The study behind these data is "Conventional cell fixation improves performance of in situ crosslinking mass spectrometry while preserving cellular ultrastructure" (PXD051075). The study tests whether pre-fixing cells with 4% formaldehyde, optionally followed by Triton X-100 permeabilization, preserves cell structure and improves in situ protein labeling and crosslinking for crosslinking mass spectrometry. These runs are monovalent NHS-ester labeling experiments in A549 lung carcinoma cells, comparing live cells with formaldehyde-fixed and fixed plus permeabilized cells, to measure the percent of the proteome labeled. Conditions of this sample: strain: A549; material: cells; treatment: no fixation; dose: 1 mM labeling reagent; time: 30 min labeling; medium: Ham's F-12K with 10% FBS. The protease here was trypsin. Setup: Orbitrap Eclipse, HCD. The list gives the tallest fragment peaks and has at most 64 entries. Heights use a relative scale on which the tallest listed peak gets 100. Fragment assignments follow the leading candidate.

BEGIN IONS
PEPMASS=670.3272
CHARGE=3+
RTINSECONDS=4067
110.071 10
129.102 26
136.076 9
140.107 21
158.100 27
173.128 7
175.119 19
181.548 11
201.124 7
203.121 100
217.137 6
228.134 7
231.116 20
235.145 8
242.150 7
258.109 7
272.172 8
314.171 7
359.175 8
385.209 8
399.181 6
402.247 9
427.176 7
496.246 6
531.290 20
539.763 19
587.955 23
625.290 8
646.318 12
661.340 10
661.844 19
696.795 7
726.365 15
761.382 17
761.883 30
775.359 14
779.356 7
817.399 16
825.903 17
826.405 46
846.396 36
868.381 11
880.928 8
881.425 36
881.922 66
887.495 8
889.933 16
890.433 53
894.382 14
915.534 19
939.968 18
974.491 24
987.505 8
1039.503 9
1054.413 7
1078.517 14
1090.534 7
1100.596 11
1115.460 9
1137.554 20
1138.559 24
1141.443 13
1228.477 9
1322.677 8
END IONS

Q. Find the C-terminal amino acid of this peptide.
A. It is arginine (R).

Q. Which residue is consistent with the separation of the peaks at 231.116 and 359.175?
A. The difference is 128.059, which corresponds to glutamine (Q), residue mass 128.059.

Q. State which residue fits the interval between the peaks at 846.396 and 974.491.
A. Here the gap is 128.095, a match for lysine (K) with its residue mass of 128.095.

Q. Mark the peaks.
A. {"175.12": "y1", "402.25": "y3", "531.29": "y4", "646.32": "y5", "775.36": "y6", "846.40": "y7", "974.49": "y8", "1137.55": "y9", "661.34": "y10 2+", "761.38": "y12 2+", "825.90": "y13 2+", "889.93": "y14 2+", "231.12": "b2", "359.18": "b3", "880.93": "y14-H2O 2+", "881.43": "y14-NH3 2+", "203.12": "a2", "385.21": "int AEK(+56.03)", "136.08": "Y immonium", "761.88": "y12 2+ iso1", "881.92": "y14-NH3 2+ iso1", "1138.56": "y9 iso1"}

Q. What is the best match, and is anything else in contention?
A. MVQEAEK(+56.03)YKAEDEVQR
Match confidence: probable, 90%
Could also be: nothing close